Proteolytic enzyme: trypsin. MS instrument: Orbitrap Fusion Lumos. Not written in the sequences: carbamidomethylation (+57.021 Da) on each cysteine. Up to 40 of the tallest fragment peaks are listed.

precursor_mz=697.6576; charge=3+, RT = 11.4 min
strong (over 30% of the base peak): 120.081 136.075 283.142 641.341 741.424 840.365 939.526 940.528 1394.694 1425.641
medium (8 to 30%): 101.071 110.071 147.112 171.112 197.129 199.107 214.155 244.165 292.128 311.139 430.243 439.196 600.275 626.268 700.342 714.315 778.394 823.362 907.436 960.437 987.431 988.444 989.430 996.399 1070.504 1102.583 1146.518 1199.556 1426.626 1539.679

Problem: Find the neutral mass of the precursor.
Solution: Neutral mass: 2089.951 Da; formula: (m/z − 1.00728) × 3.

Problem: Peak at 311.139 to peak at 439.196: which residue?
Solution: Gap 128.057: glutamine (Q), residue mass 128.059.

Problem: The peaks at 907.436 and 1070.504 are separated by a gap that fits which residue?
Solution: A gap of 163.068 fits tyrosine (Y), residue mass 163.063.

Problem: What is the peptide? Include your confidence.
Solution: FYQINPEEYEHPNPWK
ID confidence: firm, 99%

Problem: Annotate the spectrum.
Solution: 147.112 y1+; 430.243 y3+; 641.341 y5+; 778.394 y6+; 907.436 y7+; 1070.504 y8+; 1199.556 y9+; 600.275 y9++; 1425.641 y11+; 1539.679 y12+; 311.139 b2+; 439.196 b3+; 283.142 a2+; 292.128 int YQ; 101.071 imm. Q; 110.071 imm. H; 120.081 imm. F; 136.075 imm. Y